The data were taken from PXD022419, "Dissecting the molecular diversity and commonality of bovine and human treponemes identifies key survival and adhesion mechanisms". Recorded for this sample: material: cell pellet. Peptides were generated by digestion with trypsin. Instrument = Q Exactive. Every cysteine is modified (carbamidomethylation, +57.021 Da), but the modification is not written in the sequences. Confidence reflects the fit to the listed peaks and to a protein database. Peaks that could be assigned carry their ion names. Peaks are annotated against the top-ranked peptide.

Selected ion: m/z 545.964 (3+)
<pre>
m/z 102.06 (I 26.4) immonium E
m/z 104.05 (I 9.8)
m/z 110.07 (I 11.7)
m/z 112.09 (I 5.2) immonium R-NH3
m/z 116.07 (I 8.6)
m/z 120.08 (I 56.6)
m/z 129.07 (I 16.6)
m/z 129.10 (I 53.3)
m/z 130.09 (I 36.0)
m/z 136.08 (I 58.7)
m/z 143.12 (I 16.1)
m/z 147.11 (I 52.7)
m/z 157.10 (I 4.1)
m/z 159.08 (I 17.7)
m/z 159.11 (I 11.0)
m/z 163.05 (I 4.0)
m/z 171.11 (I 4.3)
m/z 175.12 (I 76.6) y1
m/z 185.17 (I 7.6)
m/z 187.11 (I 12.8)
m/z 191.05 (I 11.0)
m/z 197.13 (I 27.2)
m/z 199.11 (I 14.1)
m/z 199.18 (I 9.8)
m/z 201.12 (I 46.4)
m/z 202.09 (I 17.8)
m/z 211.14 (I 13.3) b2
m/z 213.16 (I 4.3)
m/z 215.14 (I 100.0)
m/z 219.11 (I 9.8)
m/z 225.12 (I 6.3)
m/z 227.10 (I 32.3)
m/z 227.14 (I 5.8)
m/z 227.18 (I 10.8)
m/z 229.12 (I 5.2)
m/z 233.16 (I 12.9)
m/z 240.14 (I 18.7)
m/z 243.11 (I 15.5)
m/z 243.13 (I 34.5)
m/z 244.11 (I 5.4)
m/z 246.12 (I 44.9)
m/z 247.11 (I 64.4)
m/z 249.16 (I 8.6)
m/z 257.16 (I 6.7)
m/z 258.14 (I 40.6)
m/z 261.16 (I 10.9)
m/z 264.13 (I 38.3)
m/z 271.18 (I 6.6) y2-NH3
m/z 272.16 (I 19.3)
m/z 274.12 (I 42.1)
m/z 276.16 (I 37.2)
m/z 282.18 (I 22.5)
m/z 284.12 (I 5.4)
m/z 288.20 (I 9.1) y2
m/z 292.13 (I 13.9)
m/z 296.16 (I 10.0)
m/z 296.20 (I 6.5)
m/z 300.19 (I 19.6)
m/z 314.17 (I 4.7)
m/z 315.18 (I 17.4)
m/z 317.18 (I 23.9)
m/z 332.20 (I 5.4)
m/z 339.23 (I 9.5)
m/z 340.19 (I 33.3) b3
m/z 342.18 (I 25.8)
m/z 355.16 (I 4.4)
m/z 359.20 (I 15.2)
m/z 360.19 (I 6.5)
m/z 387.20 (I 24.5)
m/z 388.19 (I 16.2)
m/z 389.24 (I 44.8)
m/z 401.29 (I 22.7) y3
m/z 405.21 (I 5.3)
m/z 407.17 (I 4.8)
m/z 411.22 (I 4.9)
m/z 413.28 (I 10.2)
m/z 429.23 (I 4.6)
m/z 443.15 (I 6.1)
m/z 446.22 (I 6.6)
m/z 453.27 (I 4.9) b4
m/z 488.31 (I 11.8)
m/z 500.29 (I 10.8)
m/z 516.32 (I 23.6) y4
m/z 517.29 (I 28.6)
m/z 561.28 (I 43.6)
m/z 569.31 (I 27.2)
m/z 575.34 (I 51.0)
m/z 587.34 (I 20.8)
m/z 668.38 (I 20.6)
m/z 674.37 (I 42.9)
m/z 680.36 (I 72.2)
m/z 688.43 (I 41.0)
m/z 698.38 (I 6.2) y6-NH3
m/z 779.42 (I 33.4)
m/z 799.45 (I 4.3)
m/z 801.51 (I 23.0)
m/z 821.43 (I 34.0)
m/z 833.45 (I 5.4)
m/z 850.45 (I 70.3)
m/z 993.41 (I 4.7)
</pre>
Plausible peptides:
- LPELPEGANQADILR (90%)
Mods: none
Monoisotopic mass: 1634.8628 Da
Explained intensity: 10%
Cleavages seen: 7 of 14
Neutral mass: 1634.870 Da
Stretches of unproven order: L1-P2, P5-A11
Apparently also in the isolation window: QYILSVLEK, charge 2, m/z 546.82; its peaks: y1 = 147.11, y2 = 276.16, b2 = 292.13, y3 = 389.24, b3 = 405.21, y4 = 488.31, y5 = 575.34, y6 = 688.43, y7 = 801.51